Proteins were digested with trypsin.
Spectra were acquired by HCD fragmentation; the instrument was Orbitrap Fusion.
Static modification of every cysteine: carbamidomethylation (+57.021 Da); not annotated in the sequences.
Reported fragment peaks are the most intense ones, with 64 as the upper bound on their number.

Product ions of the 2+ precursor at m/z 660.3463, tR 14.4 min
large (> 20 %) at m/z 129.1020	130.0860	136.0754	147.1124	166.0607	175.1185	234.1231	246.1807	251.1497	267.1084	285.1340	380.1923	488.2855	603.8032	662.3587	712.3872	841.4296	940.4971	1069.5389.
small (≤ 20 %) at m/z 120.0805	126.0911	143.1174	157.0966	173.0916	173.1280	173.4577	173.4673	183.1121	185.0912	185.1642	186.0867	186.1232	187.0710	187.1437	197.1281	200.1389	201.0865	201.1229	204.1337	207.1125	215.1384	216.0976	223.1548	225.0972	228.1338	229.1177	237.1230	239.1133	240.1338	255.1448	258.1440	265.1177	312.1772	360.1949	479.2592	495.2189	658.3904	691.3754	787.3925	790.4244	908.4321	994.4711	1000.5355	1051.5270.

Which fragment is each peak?
175.1185 y1 +R
712.3872 y6
841.4296 y7 +E
940.4971 y8 +V
1069.5389 y9 +E
603.8032 y10^2+ +H
251.1497 b2 +IH
380.1923 b3 +E
479.2592 b4 +V
1051.5270 y9-H2O
223.1548 a2
495.2189 internal HEVE
120.0805 immonium F

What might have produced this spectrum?
1. IHEVEPGHFVR (almost certain)

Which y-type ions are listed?
y1, y6, y7, y8, y9 and y10.